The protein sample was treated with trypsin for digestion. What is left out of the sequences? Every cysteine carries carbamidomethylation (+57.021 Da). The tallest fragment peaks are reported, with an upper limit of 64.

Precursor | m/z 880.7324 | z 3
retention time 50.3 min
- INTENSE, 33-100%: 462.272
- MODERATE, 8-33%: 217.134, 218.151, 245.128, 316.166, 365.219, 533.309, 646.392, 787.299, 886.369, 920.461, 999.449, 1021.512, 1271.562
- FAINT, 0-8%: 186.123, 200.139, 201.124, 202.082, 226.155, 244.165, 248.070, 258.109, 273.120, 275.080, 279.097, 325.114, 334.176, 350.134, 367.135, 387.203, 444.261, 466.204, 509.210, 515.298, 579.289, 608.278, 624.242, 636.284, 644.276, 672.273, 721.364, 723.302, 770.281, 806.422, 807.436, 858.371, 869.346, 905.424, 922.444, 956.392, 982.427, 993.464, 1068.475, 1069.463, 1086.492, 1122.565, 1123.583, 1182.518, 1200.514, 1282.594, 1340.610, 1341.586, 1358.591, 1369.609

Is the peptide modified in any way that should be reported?
No, none.

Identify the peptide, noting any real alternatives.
{"YDAANHDVISNASCTTNCLAPFAK": "99%"}

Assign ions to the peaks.
- y2-H2O, 200.139
- y2-NH3, 201.124
- internal SN, 202.082
- internal PF-CO, 217.134
- y2, 218.151
- internal PF, 245.128
- internal SC, 248.070
- internal DAA, 258.109
- internal SNA, 273.120
- internal NC, 275.080
- b2, 279.097
- internal APF, 316.166
- b3, 350.134
- y3, 365.219
- internal NHD, 367.135
- internal APFA, 387.203
- y4-H2O, 444.261
- y4, 462.272
- internal NHDV, 466.204
- y5, 533.309
- b12++, 636.284
- a6, 644.276
- y6, 646.392
- b6, 672.273
- b7-NH3, 770.281
- b7, 787.299
- y7, 806.422
- a8, 858.371
- b8-NH3, 869.346
- b8, 886.369
- y8, 920.461
- b9-NH3, 982.427
- b9, 999.449
- y9, 1021.512
- b10-H2O, 1068.475
- b10-NH3, 1069.463
- b10, 1086.492
- y10, 1122.565
- b11-H2O, 1182.518
- b11, 1200.514
- b12, 1271.562
- y11, 1282.594
- b13-NH3, 1341.586
- b13, 1358.591
- y12, 1369.609